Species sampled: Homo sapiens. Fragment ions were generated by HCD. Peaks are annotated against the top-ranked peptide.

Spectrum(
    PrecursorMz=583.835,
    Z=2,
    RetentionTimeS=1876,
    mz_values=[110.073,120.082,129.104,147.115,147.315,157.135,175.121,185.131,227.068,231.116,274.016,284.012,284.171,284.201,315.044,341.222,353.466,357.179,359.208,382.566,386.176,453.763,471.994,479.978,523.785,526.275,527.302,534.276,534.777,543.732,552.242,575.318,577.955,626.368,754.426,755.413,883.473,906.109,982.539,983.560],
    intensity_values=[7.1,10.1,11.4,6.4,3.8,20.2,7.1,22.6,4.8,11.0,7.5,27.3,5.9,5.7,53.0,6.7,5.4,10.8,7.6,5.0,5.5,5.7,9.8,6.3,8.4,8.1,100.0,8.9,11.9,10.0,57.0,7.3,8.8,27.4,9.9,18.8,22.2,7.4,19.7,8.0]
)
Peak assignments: {"175.121": "y1 +R", "359.208": "y3 +PS", "527.302": "y5 +PA", "626.368": "y6 +V", "755.413": "y7 +Q[Deamidated]", "883.473": "y8 +Q", "982.539": "y9 +V", "185.131": "b2 +AI", "284.201": "b3 +V", "157.135": "a2", "575.318": "p-NH3++", "341.222": "int IVQ", "357.179": "int VQQ[Deamidated]"}
Best candidate: AIVQQ[Deamidated]VPAPSR (prob. 0.80); else AIVQ[Deamidated]QVPAPSR (prob. 0.20)
Too few site-determining ions to place the modification firmly.
Observed mass: 1165.655 Da